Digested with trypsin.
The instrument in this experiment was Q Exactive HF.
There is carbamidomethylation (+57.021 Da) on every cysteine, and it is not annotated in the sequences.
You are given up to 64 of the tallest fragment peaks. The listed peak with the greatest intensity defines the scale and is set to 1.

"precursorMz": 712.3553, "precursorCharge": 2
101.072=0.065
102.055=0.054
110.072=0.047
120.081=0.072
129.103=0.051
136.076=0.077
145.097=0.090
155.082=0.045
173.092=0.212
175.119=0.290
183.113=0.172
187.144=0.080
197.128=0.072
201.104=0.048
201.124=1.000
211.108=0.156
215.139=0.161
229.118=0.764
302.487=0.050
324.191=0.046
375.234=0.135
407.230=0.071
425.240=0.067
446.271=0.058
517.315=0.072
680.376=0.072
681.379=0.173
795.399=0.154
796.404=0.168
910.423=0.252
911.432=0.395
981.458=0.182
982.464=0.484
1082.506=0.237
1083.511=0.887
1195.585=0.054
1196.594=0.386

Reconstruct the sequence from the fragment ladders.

Precursor at m/z 712.3553 and 2+, hence neutral mass 1422.696 Da.

We read the y series from the C-terminus, starting from water plus a proton (19.018):
y1 175.119: +156.101 = R
y3 375.234: +200.115 = a mass that would fit L/I + S, or T + V
y4 446.271: +71.037 = A
y5 517.315: +71.044 = A
y6 680.376: +163.061 = Y
y7 795.399: +115.023 = D
y8 910.423: +115.024 = D
y9 981.458: +71.035 = A
y10 1082.506: +101.048 = T
y11 1195.585: +113.079 = L/I
What is left from the last y ion to MH+: 228.12 = a mass that would fit D + L/I, or E + V

These singly charged ions give only part of the sequence: {228.12}LTADDYAA{200.115}R. Each L may be isoleucine.

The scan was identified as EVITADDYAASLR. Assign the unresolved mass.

Gap 228.12 -> EV (228.111)
Gap 200.115 -> SL (200.116)
Total: 1422.699 Da calculated, 1422.696 Da from the precursor.

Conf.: 99%
Fragment assignments: {"102.055": "a1", "136.076": "imm. Y", "145.097": "internal-TA-CO", "155.082": "internal-TA-H2O", "173.092": "internal-TA", "175.119": "y1", "187.144": "internal-IT-CO", "197.128": "internal-IT-H2O", "201.124": "a2", "211.108": "b2-H2O", "215.139": "internal-IT", "229.118": "b2", "324.191": "b3-H2O", "375.234": "y3", "425.240": "b4-H2O", "446.271": "y4", "517.315": "y5", "680.376": "y6", "795.399": "y7", "910.423": "y8", "981.458": "y9", "1082.506": "y10", "1195.585": "y11"}